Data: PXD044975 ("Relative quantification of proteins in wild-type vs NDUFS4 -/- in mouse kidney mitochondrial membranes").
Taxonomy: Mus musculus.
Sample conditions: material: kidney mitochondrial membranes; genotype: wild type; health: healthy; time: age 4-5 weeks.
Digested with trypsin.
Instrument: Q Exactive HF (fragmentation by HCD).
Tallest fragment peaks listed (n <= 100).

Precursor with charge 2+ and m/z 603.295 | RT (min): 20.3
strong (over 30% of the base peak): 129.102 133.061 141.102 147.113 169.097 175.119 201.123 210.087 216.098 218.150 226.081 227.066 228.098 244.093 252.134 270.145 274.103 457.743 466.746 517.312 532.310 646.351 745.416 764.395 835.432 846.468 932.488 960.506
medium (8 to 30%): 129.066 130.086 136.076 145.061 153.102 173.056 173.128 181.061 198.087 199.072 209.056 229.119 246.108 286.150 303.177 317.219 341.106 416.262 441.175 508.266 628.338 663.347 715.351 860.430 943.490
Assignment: DGTPATMSQVAK (0.99)
PTMs: none
Elemental formula: C49H84N14O19S
Monoisotopic mass: 1204.5758 Da
Intensity explained: 41%
From protein: Cytochrome c1, heme protein, mitochondrial (Cyc1, Q9D0M3)
Position in protein: 257-268
Organism: Mus musculus
Measured neutral mass: 1204.575 Da
Peptide ends: one end was not made by the enzyme
Stretches of unproven order: D1-G2, S8-Q9
Explained peaks: 147.113 y1 | 218.150 y2 | 317.219 y3 | 532.310 y5 | 663.347 y6 | 764.395 y7 | 835.432 y8 | 932.488 y9 | 466.746 y9^2+ | 173.056 b2 | 274.103 b3 | 129.102 y1-H2O | 130.086 y1-NH3 | 201.123 y2-NH3 | 457.743 y9-H2O^2+ | 508.266 y10-H2O^2+ | 145.061 a2 | 246.108 a3 | 252.134 int TPA-H2O | 270.145 int TPA